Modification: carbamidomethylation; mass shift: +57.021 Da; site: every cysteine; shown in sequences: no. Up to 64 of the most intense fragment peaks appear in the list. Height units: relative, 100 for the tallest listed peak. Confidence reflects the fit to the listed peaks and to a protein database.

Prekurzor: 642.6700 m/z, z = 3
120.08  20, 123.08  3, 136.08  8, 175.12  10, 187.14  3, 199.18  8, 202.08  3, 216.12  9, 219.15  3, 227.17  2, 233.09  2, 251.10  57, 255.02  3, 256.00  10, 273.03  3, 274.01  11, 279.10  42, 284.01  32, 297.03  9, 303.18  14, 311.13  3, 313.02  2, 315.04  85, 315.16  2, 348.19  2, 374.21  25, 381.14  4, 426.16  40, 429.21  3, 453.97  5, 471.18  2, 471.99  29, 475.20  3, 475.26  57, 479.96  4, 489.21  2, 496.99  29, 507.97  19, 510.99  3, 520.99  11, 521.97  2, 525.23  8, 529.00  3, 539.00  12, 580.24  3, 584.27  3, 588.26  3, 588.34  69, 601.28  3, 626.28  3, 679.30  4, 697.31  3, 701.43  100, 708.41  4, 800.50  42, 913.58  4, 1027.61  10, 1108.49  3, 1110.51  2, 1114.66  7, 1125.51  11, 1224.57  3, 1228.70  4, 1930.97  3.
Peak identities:
- 175.12: y1 +R
- 303.18: y3 +GA
- 374.21: y4 +A
- 475.26: y5 +T
- 588.34: y6 +I
- 701.43: y7 +I
- 800.50: y8 +V
- 913.58: y9 +L
- 1027.61: y10 +N
- 1114.66: y11 +S
- 1228.70: y12 +N
- 279.10: b2 +DY
- 426.16: b3 +F
- 525.23: b4 +V
- 626.28: b5 +T
- 697.31: b6 +A
- 1125.51: b10
- 1224.57: b11 +V
- 679.30: b6-H2O
- 1108.49: b10-NH3
- 251.10: a2
- 199.18: II-CO internal
- 202.08: NS internal
- 227.17: II internal
- 348.19: FVT internal
- 120.08: imm F
- 136.08: imm Y
Candidate sequences:
  DYFVTANSNLVIITAGAR at M+1 90%
Calculated mass: 1924.0054 Da
Explained intensity: 63%
Bonds covered: 15 of 17
Protein's organism: Homo sapiens
Measured neutral mass: 1924.988 Da (M+1 peak)

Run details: The sample originates from Homo sapiens. Proteins were subjected to digestion with trypsin. Fragmentation technique: HCD.